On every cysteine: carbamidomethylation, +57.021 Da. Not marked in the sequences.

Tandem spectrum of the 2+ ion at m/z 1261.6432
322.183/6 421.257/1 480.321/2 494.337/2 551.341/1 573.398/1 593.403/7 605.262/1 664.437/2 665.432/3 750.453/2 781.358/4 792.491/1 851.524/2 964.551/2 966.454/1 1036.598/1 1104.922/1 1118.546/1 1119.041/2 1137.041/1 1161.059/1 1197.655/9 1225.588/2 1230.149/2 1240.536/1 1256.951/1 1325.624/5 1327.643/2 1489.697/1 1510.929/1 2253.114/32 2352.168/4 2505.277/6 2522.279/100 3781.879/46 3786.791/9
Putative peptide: VAVPLIAQGNAYPGENMQTFVFR
Conf.: probable
Modifications: none
Chemical formula: C115H176N30O32S
Theoretical neutral mass: 2521.2788 Da
Cleavages seen: 9 of 22
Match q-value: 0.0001
Observed mass: 2521.272 Da
Ions assigned:
322.183,y2
421.257,y3
480.321,b5
593.403,b6
664.437,b7
792.491,b8
1118.546,y20-NH3²⁺
1119.041,y20-NH3²⁺ isotope
1197.655,b12
1325.624,y11
2253.114,y20
2352.168,y21
2522.279,precursor

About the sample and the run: Peptides were generated by digestion with trypsin. Instrument: timsTOF Pro.